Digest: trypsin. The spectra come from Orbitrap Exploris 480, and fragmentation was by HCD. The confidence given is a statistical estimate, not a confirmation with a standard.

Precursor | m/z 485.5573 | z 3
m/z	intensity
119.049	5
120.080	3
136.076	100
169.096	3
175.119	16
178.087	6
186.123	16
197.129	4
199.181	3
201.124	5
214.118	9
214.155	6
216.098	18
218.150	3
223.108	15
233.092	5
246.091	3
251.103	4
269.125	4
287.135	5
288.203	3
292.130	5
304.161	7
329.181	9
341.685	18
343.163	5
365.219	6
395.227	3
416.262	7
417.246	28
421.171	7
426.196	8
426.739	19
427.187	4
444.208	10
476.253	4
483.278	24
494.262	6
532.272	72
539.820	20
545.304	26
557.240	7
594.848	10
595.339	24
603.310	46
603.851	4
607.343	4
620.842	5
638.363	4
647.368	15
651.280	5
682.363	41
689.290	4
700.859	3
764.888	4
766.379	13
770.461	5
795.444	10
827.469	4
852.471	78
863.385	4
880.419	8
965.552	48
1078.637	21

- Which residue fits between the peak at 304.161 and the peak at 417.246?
  The gap equals 113.085 and corresponds to leucine or isoleucine (L/I), which has a residue mass of 113.084.

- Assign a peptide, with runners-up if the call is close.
  NVETMNYADIER (confidence 0.99)

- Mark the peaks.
  175.119 is y1 +R, 304.161 is y2 +E, 417.246 is y3 +I, 532.272 is y4 +D, 603.310 is y5 +A, 766.379 is y6 +Y, 880.419 is y7 +N, 214.118 is b2 +NV, 343.163 is b3 +E, 444.208 is b4 +T, 689.290 is b6 +MN, 287.135 is y2-NH3, 863.385 is y7-NH3, 426.196 is b4-H2O, 427.187 is b4-NH3, 557.240 is b5-H2O, 186.123 is a2, 246.091 is MN internal, 136.076 is imm(Y)
Another precursor seems to contribute: YSQLLGLHEQLR, 3+, precursor 486.27. Ions: 251.103 is b2, 288.203 is y2, 416.262 is y3, 545.304 is y4, 682.363 is y5, 795.444 is y6, 852.471 is y7, 965.552 is y8, 1078.637 is y9